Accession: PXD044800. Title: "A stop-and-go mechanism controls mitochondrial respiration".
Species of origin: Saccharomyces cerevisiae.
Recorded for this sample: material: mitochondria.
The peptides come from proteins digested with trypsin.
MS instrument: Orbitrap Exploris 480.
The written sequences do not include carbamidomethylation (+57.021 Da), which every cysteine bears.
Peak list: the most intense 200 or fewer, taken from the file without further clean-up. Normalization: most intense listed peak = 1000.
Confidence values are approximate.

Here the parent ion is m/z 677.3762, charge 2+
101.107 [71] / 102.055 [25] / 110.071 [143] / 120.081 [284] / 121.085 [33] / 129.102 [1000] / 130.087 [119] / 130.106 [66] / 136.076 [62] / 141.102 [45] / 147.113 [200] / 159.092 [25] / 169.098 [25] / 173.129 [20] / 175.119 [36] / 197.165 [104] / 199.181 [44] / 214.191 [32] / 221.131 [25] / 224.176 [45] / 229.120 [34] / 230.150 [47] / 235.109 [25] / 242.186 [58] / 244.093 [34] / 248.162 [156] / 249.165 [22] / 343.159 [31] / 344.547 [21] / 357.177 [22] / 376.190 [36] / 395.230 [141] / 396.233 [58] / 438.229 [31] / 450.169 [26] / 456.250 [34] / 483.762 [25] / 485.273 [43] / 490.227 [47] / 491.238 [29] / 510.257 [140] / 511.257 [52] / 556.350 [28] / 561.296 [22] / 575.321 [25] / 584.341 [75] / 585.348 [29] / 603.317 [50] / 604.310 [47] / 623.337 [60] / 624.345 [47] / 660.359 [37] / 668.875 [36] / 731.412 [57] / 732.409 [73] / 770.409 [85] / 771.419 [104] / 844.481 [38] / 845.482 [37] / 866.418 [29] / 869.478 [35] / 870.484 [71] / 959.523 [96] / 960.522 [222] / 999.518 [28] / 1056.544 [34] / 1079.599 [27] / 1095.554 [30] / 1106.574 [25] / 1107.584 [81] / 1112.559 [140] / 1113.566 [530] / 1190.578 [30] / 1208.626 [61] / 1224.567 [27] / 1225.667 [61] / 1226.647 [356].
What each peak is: 147.113 [y1], 248.162 [y2], 395.230 [y3], 510.257 [y4], 623.337 [y5], 770.409 [y6], 869.478 [y7], 1112.559 [y10], 1225.667 [y11], 242.186 [b2], 485.273 [b5], 584.341 [b6], 731.412 [b7], 844.481 [b8], 959.523 [b9], 1106.574 [b10], 129.102 [y1-H2O], 130.087 [y1-NH3], 230.150 [y2-H2O], 1095.554 [y10-NH3], 1208.626 [y11-NH3], 224.176 [b2-H2O], 101.107 [a1], 214.191 [a2], 244.093 [int GGE], 343.159 [int GGEV], 357.177 [int LGGE], 376.190 [int EVF], 102.055 [Imm-E], 120.081 [Imm-F], 121.085 [Imm-F isotope], 130.106 [y1-H2O isotope], 249.165 [y2 isotope], 396.233 [y3 isotope], 511.257 [y4 isotope], 585.348 [b6 isotope], 624.345 [y5 isotope], 845.482 [b8 isotope]
Assignment: KLGGEVFIDFTK (prob. 99%)
Modified residues: none; Chemical formula: C64H100N14O18; Calculated mass: 1352.7340 Da; Mass error: +2.8 ppm; Intensity explained: 57%; Bonds covered: 9 of 11; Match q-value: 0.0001; Precursor neutral mass: 1352.738 Da; Residues whose order the peaks leave open: G3-E5